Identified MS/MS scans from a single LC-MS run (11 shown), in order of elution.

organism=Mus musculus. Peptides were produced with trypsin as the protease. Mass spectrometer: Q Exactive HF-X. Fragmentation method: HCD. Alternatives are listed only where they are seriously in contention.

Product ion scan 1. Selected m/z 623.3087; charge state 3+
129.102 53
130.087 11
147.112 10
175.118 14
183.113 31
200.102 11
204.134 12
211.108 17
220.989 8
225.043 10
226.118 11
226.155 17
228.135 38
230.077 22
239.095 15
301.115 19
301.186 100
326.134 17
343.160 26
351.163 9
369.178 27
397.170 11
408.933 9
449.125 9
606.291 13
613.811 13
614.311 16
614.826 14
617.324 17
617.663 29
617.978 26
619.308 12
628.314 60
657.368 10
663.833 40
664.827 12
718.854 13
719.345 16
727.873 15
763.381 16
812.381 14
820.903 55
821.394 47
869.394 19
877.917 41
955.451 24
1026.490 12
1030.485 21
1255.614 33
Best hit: LNDAQAPKEEDNNKPGK, probability 99%
Matched intensity: 66%
Protein: Immunoglobulin G-binding protein A (spa, P38507)
Residues whose order the peaks leave open: P7-K8, E9-D11, N12-K14
Fragment ions: y1-18 (129.10), y1-17 (130.09), y1 (147.11), internal AQ (200.10), y2 (204.13), b2-17 (211.11), internal PK (226.16), b2 (228.14), internal ND (230.08), internal NDA (301.12), y3 (301.19), b3-17 (326.13), b3 (343.16), b4-17 (397.17), y11-18^2 (619.31), y11^2 (628.31), y6 (657.37), y12^2 (663.83), y13-18^2 (718.85), y13-17^2 (719.35), y13^2 (727.87), y14^2 (763.38), y15-17^2 (812.38), y15^2 (820.90), y16-17^2 (869.39), y16^2 (877.92), y9 (1030.49), y11 (1255.61)

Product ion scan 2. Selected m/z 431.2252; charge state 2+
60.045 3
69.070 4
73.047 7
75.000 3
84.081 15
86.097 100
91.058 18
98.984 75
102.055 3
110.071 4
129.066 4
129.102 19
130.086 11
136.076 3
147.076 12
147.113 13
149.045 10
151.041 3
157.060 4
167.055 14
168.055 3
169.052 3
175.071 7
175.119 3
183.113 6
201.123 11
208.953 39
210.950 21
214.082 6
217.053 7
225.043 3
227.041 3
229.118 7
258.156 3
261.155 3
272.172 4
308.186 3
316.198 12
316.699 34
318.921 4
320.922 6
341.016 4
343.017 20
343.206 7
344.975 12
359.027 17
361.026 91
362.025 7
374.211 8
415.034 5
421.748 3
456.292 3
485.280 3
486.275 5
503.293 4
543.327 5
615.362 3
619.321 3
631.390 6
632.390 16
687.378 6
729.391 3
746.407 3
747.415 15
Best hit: SSGSSLAPR, probability 99%
Matched intensity: 21%
Protein: PHD finger protein 20-like protein 1 (Phf20l1, Q8CCJ9)
Residues whose order the peaks leave open: G3-S4
Fragment ions: a1 (60.05), imm L/I (86.10), a2 (147.08), b2-18 (157.06), b2 (175.07), y1 (175.12), b3-18 (214.08), y2 (272.17), y3 (343.21), y4 (456.29), y5 (543.33), y7 (687.38)

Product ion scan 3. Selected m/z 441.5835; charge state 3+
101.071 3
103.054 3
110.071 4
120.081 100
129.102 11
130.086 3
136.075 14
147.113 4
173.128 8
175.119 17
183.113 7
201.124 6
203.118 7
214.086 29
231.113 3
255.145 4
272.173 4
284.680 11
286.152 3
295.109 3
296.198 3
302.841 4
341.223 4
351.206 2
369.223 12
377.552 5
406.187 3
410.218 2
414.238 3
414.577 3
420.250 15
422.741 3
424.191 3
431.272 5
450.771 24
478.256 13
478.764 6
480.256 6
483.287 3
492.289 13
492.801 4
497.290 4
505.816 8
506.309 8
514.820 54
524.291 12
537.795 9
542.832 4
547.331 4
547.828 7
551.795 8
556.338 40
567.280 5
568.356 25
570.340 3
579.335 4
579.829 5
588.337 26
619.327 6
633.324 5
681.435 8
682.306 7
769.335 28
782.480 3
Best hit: FM[Oxidation]TNRLLQRK, probability 90%
Matched intensity: 44%
Residues whose order the peaks leave open: T3-L7, Q8-R9
Fragment ions: imm Q (101.07), imm F (120.08), y1-18 (129.10), y1-17 (130.09), y1 (147.11), b2-64 (231.11), b2 (295.11), y3-17 (414.24), p-64^3 (420.25), y3 (431.27), y8-18^2 (505.82), y8-17^2 (506.31), y8^2 (514.82), y9-64^2 (556.34), y9-18^2 (579.34), y9-17^2 (579.83), y9^2 (588.34)

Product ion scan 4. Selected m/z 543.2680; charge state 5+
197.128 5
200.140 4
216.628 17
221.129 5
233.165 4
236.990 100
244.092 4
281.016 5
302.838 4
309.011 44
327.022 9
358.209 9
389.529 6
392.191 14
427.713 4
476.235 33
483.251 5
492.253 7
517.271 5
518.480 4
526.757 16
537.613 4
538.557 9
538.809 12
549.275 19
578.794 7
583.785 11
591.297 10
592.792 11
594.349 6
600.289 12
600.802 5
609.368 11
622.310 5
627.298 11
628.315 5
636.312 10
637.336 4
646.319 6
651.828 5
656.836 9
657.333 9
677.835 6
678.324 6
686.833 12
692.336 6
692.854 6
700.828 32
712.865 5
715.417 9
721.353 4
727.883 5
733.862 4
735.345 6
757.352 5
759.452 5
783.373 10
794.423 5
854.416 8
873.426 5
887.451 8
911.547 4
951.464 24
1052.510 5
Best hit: RNSSPRSPTNSSEIFTPAHEENVR, probability 99%
Matched intensity: 41%
Protein: Mapk-regulated corepressor-interacting protein 1 (Mcrip1, Q3UGS4)
Residues whose order the peaks leave open: R1-T9, E21-R24
Fragment ions: internal EN (244.09), y6^2 (392.19), y7^2 (427.71), y8^2 (476.24), b9-18^2 (483.25), b9^2 (492.25), y4 (517.27), y9^2 (526.76), b10^2 (549.28), b11-18^2 (583.79), b11^2 (592.79), y10^2 (600.29), b12-18^2 (627.30), b12^2 (636.31), y5 (646.32), y11^2 (656.84), y11^2+i (657.33), b13^2 (700.83), y12^2 (721.35), y6 (783.37), y7 (854.42), y8 (951.46), y9 (1052.51)

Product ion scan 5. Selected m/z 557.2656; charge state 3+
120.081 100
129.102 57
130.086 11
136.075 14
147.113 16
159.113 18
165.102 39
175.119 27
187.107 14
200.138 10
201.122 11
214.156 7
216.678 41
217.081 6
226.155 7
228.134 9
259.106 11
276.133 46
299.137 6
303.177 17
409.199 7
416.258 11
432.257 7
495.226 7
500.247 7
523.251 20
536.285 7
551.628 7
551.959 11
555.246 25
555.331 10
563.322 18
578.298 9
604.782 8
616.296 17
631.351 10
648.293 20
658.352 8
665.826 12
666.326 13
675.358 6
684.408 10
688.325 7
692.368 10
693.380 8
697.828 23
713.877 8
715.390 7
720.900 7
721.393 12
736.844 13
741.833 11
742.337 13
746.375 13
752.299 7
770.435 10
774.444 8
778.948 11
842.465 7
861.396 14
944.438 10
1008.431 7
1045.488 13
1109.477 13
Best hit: FQVSVTM[Oxidation]DDAQKER, probability 99%
Matched intensity: 41%
Protein: Serine/threonine-protein kinase WNK1 (Wnk1, P83741)
Residues whose order the peaks leave open: F1-Q2, A10-Q11, K12-E13
Fragment ions: imm F (120.08), y1 (175.12), b2-17 (259.11), b2 (276.13), y3 (432.26), y9^2 (555.25), y10^2 (604.78), y11-64^2 (616.30), y5 (631.35), y11^2 (648.29), y12-64^2 (665.83), y12-64^2+i (666.33), y12^2 (697.83), y6 (746.38), y7 (861.40), y8-64 (944.44), y8 (1008.43), y9-64 (1045.49), y9 (1109.48)

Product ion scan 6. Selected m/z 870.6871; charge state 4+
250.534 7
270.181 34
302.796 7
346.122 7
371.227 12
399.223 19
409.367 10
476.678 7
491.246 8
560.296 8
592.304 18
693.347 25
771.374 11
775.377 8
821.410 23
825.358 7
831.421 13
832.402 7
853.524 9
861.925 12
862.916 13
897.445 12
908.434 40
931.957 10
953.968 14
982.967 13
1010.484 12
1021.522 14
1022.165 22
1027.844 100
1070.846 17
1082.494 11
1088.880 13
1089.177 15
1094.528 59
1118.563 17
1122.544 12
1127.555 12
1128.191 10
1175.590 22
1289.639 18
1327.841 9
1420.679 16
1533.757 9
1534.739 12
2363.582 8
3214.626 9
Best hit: VVAEPQAQRVQEGKDSSHLMNGPISQTTSQTR, probability 90%
Matched intensity: 62%
Protein: La-related protein 4B (Larp4b, Q6A0A2)
Residues whose order the peaks leave open: P5-S16, S17-H18, S29-R32
Fragment ions: b3 (270.18), a4 (371.23), b4 (399.22), y4 (491.25), y5 (592.30), y6 (693.35), y7 (821.41), b16^2 (861.93), y8 (908.43), y9 (1021.52), y28^3 (1027.84), y29^3 (1070.85), y30^3 (1094.53), y10 (1118.56), y31^3 (1127.56), y11 (1175.59), y12 (1289.64), y13 (1420.68), y14 (1533.76)

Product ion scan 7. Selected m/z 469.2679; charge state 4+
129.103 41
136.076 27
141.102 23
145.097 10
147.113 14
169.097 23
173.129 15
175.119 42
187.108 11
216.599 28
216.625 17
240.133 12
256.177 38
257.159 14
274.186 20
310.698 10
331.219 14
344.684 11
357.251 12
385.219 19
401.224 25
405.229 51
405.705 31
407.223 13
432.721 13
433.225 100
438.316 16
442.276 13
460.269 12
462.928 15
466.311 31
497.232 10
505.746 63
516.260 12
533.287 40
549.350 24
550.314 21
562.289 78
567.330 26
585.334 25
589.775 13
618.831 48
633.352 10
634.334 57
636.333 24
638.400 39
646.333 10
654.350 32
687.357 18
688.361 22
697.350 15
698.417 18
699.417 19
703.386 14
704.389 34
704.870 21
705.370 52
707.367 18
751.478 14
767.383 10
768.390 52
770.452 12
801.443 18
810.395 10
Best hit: RVPLTALLNQAHNDRR, probability 99%
Matched intensity: 34%
Protein: TRIO and F-actin-binding protein (Triobp, Q99KW3)
Residues whose order the peaks leave open: R1-V2, P3-L4, N9-Q10, H12-D14
Fragment ions: y1 (175.12), b2 (256.18), b6-18^2 (310.70), y2 (331.22), a4 (438.32), b4 (466.31), y8-17^2 (497.23), y8^2 (505.75), b5-18 (549.35), y9^2 (562.29), y10^2 (618.83), b6 (638.40), y11^2 (654.35), y5 (697.35), y12^2 (704.87), b7 (751.48), y6 (768.39)
Probably mixed in: KQQISLATQMVR (3+), giving b2 (257.16), y2 (274.19), b3 (385.22), y3 (405.23), y4 (533.29), b5 (585.33), y5 (634.33), b6 (698.42), y6 (705.37)

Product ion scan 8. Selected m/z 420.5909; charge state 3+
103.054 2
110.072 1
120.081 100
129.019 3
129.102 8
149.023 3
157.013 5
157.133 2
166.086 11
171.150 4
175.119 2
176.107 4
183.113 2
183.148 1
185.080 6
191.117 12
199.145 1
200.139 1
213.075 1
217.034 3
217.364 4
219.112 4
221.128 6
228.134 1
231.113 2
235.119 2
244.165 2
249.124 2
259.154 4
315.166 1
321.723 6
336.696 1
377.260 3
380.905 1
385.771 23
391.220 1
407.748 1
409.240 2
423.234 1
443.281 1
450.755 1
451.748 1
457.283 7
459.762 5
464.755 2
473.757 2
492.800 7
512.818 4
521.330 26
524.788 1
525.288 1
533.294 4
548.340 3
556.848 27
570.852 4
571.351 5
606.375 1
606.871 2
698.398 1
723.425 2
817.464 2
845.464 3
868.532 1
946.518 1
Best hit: FAGVDIRVRVK, probability 90%
Matched intensity: 60%
Protein: Small ribosomal subunit protein uS9 (Rps16, P14131)
Residues whose order the peaks leave open: G3-V4, I6-K11
Fragment ions: imm F (120.08), y1-18 (129.10), a2 (191.12), b2 (219.11), internal AGV (228.13), y6-17^2 (377.26), y6^2 (385.77), y7^2 (443.28), y9-17^2 (512.82), y9^2 (521.33), y10-17^2 (548.34), y10^2 (556.85), y7-17 (868.53)

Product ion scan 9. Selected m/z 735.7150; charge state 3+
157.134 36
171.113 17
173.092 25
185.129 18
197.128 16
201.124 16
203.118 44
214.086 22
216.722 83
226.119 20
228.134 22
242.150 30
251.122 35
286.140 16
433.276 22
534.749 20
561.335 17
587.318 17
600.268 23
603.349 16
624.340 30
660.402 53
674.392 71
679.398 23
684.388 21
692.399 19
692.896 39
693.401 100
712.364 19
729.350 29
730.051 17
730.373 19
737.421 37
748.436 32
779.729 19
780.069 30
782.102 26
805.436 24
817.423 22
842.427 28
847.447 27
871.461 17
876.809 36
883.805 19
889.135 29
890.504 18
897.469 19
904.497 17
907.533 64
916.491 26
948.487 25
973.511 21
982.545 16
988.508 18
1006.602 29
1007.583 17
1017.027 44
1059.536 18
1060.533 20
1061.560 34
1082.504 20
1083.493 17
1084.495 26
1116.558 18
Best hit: ATSDADLKEHMVGIIFSRSK, probability 90%
Matched intensity: 19%
Protein: E3 ubiquitin-protein ligase MYCBP2 (Mycbp2, Q7TPH6)
Residues whose order the peaks leave open: A1-T2, D4-H10, G13-I14, F16-K20
Fragment ions: b2 (173.09), b10^2 (534.75), b11^2 (600.27), y5 (624.34), y6 (737.42), y15-18^2 (871.46), y8-17 (890.50), y8 (907.53), y17^2 (973.51), y9 (1006.60), y18^2 (1017.03)

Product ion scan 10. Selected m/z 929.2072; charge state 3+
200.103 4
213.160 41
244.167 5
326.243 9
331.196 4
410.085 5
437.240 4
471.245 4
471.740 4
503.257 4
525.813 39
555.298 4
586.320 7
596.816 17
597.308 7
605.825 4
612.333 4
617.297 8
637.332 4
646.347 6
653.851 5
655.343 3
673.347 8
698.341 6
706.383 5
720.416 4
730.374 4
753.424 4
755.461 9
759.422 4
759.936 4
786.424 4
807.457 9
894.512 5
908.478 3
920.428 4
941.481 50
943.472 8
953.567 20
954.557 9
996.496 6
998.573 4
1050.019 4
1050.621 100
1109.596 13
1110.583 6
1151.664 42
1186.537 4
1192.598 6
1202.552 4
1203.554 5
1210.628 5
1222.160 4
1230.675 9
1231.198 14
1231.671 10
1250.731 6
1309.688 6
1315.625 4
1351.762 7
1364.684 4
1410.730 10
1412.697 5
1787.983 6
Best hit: LVIPSATTKSPPEITVTPPTPTLLSPK, probability 90%
Matched intensity: 52%
Residues whose order the peaks leave open: L1-V2, P4-S10, P11-I14, P19-T20, P21-L24, P26-K27
Fragment ions: b2 (213.16), y2 (244.17), b3 (326.24), y3 (331.20), internal PPEI (437.24), y10^2 (525.81), internal PSATTK (586.32), y7 (755.46), b15-18^2 (759.42), b15-17^2 (759.94), y17^2 (894.51), y9 (953.57), b10 (998.57), y10 (1050.62), y11 (1151.66), y24-17^2 (1222.16), y24^2 (1230.68), y12 (1250.73), y13 (1351.76), y17 (1787.98)

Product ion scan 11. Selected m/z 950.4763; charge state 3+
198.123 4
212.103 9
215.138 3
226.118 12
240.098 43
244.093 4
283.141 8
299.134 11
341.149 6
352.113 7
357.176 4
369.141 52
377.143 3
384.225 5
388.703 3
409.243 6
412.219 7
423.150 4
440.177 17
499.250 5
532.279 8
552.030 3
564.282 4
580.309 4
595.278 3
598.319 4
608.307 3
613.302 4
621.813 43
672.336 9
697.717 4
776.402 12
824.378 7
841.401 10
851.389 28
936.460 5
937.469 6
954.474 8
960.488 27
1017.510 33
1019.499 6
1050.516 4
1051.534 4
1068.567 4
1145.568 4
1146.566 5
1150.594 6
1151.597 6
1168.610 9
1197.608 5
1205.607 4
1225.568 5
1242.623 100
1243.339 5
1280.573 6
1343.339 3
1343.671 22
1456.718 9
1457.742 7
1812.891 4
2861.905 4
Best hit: [Gln->pyro-Glu]-QQEAPSNLSVNELLTPQGPSPFTQQR, probability 99%
Matched intensity: 78%
Protein: Serine/threonine-protein kinase A-Raf (Araf, P04627)
Residues whose order the peaks leave open: Q1-Q2, P5-L8, S9-E12, P19-S20, P21-F22, T23-R26
Fragment ions: internal PQ-28 (198.12), a2 (212.10), internal LT (215.14), internal PQ (226.12), b2 (240.10), internal NE (244.09), internal PQG (283.14), internal PSN (299.13), a3 (341.15), b3-17 (352.11), internal NEL (357.18), b3 (369.14), y6^2 (388.70), internal PSNL (412.22), b4-17 (423.15), b4 (440.18), internal PSNLS (499.25), y4 (532.28), y10-18^2 (564.28), internal PSNLSV (598.32), y11-17^2 (613.30), y11^2 (621.81), y12^2 (672.34), y6 (776.40), b8 (851.39), y8 (960.49), y9 (1017.51), y10 (1145.57), y10+i (1146.57), y22^2 (1205.61), y11 (1242.62), b12 (1280.57), y12 (1343.67)